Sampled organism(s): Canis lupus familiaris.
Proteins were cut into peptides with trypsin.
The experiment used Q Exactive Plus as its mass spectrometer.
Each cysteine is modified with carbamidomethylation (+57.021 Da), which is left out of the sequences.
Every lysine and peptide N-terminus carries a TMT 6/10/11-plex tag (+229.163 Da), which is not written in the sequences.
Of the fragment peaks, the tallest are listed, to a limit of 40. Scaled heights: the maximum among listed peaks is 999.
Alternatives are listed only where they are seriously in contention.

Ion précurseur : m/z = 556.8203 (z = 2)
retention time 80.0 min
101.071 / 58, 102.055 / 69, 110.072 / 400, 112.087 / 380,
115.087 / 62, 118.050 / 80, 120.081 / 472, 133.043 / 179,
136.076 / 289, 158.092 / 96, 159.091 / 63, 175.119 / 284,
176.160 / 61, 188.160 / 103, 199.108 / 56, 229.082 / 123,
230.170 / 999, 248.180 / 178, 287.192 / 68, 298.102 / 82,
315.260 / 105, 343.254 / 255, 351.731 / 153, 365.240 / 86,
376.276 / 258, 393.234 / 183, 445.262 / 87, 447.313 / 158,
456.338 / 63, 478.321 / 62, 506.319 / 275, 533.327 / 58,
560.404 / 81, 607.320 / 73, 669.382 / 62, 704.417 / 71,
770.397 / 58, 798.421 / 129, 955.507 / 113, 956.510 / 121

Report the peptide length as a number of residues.
A total of 7 residues.

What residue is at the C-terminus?
R = arginine.

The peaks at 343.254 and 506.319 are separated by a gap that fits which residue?
Gap: 163.065 | Match: tyrosine (Y) | Residue mass: 163.063

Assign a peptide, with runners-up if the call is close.
LYPTFSR - 90%

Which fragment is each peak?
175.119 → y1
607.320 → y5
343.254 → b1
506.319 → b2
704.417 → b4
158.092 → y1-NH3
315.260 → a1
478.321 → a2
112.087 → imm(R-NH3)
120.081 → imm(F)
136.076 → imm(Y)
230.170 → whole tag

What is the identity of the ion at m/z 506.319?
Identity of m/z 506.319: b2 - the first 2 residues (LY), charge 1+.

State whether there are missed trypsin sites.
There are none.